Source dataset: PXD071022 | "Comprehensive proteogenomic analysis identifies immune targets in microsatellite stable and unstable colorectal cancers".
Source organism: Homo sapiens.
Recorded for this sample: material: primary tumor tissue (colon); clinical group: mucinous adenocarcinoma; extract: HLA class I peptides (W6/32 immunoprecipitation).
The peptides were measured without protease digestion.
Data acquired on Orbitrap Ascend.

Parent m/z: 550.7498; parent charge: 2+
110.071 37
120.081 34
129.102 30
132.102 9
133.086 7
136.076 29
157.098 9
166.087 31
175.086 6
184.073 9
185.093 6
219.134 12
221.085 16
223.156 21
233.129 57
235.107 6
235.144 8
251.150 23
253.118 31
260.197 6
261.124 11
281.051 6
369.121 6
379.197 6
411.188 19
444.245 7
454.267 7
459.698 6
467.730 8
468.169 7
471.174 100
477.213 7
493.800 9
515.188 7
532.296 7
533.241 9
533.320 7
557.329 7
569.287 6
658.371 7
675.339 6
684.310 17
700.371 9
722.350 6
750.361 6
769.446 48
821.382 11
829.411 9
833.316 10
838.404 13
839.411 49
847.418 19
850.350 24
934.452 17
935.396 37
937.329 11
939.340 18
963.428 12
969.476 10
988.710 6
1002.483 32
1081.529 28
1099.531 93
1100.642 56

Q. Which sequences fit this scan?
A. HLNGFDHNF 0.99

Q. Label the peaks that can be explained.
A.
imm(H)	110.071
imm(F)	120.081
y_1	166.087
y_7	850.350
b_2	251.150
a_2	223.156
b_7 2+	411.188
b_6	684.310
y_8	963.428
y_7-NH3	833.316
y_4-NH3	515.188
b_5	569.287
b_8-NH3 2+	459.698
Looks chimeric with: PYTKVEESF, 2+, precursor 550.27. Ions: y_2 253.118, b_2 261.124, y_7 839.411, b_7 847.418, b_8 934.452, y_8 1002.483